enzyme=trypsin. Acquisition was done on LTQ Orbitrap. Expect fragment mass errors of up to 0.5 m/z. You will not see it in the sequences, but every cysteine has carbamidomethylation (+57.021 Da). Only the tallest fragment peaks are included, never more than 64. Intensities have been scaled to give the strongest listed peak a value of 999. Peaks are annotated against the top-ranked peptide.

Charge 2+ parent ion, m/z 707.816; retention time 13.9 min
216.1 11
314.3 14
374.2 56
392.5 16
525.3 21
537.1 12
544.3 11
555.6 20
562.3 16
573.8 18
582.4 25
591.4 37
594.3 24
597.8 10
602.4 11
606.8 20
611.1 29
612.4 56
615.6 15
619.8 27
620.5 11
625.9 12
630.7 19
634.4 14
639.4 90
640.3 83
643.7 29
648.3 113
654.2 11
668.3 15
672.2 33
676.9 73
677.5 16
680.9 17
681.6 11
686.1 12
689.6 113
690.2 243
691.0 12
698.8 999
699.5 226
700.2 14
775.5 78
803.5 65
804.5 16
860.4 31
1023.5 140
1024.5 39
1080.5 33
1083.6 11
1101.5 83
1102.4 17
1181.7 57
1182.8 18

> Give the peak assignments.
y5-H2O at 374.2; b6 at 525.3; b12^2+ at 591.4; y7-H2O at 594.3; b14-H2O^2+ at 639.4; b14^2+ at 648.3; precursor-H2O^2+ at 698.8; b8 at 803.5; b8 13C at 804.5; b9 at 860.4; b10 at 1023.5; b10 13C at 1024.5; b11 at 1080.5; y11 at 1101.5; y11 13C at 1102.4; b12 at 1181.7; b12 13C at 1182.8

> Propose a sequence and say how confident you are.
AGGKPNDYGYGTGGT (confident)

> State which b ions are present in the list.
b6, b8, b9, b10, b11, b12 and b14.

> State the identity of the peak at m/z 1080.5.
The peak at m/z 1080.5 is b11: the first 11 residues (AGGKPNDYGYG), charge 1+.